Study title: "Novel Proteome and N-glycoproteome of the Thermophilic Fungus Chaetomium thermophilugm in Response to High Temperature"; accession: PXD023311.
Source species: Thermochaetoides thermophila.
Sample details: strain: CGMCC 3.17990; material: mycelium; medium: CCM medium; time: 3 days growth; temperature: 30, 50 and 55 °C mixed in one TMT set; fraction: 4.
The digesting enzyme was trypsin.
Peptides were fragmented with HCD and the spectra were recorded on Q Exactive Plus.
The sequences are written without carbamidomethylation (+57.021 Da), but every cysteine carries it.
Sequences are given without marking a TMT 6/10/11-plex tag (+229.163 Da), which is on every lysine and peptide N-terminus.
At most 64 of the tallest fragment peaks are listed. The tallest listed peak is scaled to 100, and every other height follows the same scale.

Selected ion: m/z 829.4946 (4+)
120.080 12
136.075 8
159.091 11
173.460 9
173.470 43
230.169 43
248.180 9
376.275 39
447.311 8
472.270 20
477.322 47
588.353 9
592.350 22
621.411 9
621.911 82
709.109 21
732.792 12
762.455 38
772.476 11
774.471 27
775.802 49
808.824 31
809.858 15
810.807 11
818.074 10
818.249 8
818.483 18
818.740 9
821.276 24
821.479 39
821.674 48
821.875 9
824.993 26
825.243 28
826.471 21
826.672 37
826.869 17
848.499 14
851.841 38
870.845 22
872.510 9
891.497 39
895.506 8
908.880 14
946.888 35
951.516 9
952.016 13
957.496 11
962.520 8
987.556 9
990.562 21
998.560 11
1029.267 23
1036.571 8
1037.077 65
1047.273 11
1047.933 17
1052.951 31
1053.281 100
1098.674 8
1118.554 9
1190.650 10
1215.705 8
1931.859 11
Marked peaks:
| m/z | ion |
|---|---|
| 376.28 | y1+ +K |
| 477.32 | y2+ +T |
| 592.35 | y3+ +D |
| 762.46 | y5+ +GL |
| 891.50 | y6+ +E |
| 990.56 | y7+ +V |
| 1190.65 | y9+ +AE |
| 1037.08 | y15++ |
| 1215.71 | y16++ +K |
| 810.81 | y16+++ |
| 848.50 | y17+++ +L |
| 588.35 | b4+ |
| 772.48 | b6+ +LA |
| 621.91 | b8++ +LK |
| 709.11 | b14+++ |
| 1098.67 | b15++ +A |
| 732.79 | b15+++ |
| 775.80 | b16+++ +E |
| 808.82 | b17+++ +V |
| 851.84 | b18+++ +E |
| 870.85 | b19+++ +G |
| 946.89 | b21+++ +LD |
| 951.52 | y13-NH3++ |
| 824.99 | precursor-H2O++++ |
| 825.24 | precursor-NH3++++ |
| 230.17 | intact tag |
| 952.02 | y13-NH3++ isotope |
Best candidate: GITSLALKPGEKLEAEVEGLDTK (99%)
Elemental formula: C137[13C]16H260N30[15N]4O45; Calculated monoisotopic mass: 3313.9520 Da; Precursor mass error: -0.8 ppm; Share of listed intensity explained: 52%; Backbone bonds with an ion: 13 of 22; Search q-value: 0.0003; Protein's organism: Chaetomium thermophilum; Residues the ladder does not order: G1-S4, L5-A6, P9-E14